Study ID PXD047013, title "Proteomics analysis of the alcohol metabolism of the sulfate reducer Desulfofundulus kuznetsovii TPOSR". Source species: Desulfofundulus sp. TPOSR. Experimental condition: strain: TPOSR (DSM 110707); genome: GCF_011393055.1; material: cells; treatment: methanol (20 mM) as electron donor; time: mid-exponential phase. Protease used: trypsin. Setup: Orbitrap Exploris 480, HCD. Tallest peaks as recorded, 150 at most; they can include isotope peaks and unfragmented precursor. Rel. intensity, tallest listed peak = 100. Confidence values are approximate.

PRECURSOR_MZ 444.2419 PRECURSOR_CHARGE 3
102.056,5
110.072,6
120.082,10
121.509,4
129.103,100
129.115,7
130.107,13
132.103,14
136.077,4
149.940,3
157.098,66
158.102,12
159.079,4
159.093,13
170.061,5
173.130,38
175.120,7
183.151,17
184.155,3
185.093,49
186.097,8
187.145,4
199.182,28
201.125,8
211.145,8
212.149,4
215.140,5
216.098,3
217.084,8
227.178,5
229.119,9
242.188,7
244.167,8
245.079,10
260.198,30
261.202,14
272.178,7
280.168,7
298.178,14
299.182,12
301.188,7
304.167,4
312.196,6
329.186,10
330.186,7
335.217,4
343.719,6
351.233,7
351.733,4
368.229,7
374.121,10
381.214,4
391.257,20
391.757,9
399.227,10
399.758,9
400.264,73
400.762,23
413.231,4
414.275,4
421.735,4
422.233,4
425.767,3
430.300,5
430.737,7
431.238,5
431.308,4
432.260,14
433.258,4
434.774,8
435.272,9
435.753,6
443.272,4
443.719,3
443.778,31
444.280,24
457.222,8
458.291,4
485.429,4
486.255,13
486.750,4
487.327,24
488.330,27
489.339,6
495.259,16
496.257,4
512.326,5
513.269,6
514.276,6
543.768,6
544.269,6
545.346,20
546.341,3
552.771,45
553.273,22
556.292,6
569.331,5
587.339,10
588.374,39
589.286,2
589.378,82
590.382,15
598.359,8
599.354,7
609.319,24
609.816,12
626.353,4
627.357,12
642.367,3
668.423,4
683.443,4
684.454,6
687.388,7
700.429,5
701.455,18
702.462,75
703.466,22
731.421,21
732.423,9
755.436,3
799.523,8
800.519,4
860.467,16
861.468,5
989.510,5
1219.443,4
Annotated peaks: 175.120 y_1 +R, 304.167 y_2 +E, 432.260 y_3 +K, 545.346 y_4 +L, 731.421 y_5 +W, 860.467 y_6 +E, 430.737 y_6^2, 989.510 y_7 +E, 495.259 y_7^2, 552.771 y_8^2 +D, 609.319 y_9^2 +L, 227.178 b_2 +LL, 514.276 b_8^2, 421.735 y_6-18^2, 486.255 y_7-18^2, 486.750 y_7-17^2, 543.768 y_8-18^2, 199.182 a_2, 102.056 E immonium, 129.115 R immonium, 159.093 W immonium, 422.233 y_6-18^2 iso1, 431.238 y_6^2 iso1, 544.269 y_8-18^2 iso1, 553.273 y_8^2 iso1, 609.816 y_9^2 iso1, 732.423 y_5 iso1, 861.468 y_6 iso1
Possible identities:
* LLDEEWLKER	0.99
Modifications: none
Elemental formula: C60H95N15O19
Calculated monoisotopic mass: 1329.6929 Da
Mass error: +8.3 ppm
Share of listed intensity explained: 21%
Cleavages seen: 9 of 9
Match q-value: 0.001
Protein match: tRNA nucleotidyltransferase (CCA-adding enzyme) (SAMN02745219_01993, A0A1M6HEQ0)
Location: 798-807
Measured neutral mass: 1329.704 Da
Order taken from the database: none